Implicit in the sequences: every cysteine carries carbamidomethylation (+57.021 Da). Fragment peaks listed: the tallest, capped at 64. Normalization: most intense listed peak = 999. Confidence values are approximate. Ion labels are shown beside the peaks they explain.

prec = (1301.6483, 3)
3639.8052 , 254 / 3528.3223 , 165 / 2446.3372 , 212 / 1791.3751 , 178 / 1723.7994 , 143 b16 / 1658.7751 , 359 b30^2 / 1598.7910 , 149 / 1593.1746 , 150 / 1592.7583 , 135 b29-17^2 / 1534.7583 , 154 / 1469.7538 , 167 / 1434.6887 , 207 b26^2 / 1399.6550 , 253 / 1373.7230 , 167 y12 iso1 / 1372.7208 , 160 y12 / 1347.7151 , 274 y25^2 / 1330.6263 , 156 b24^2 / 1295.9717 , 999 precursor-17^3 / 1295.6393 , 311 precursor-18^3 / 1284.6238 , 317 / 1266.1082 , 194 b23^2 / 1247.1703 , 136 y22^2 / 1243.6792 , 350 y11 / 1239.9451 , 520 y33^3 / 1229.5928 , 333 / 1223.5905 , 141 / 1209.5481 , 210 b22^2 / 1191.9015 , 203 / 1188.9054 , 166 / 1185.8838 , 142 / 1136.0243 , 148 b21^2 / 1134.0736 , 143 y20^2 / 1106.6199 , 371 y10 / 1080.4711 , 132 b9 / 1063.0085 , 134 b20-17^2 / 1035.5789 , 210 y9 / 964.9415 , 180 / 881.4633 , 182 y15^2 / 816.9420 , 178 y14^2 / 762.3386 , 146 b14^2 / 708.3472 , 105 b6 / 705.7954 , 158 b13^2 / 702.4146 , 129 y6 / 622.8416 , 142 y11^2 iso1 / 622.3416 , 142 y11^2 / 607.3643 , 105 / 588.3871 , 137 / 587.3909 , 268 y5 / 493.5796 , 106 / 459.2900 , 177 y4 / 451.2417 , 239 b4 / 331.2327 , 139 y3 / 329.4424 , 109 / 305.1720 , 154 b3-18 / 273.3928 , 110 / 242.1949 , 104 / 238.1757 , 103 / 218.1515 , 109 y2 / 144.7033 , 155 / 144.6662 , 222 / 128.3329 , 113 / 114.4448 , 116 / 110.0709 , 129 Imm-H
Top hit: GKHQQEEENEGGSILSGFTLEFLEHAFSVDKQIAK
Conf.: secure, 99%
Mods: none; Bonds covered: 21 of 34; Source protein: Glycinin G1 (GY1, P04776); Residues: 207-241; Order not fixed by the main ion series: G1-K2, H3-Q4, Q5-E6, E7-N9, G11-S13, G17-L20, F27-V29, A34-K35

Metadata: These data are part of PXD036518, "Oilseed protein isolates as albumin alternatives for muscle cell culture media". The sample: organism: Glycine max; material: soybean protein isolate; extract: alkaline extraction, acid precipitation, soluble at pH 7.2, ultrafiltration 3 kDa. Digestion enzyme: trypsin. MS instrument: Orbitrap Exploris 480 | fragmentation: HCD.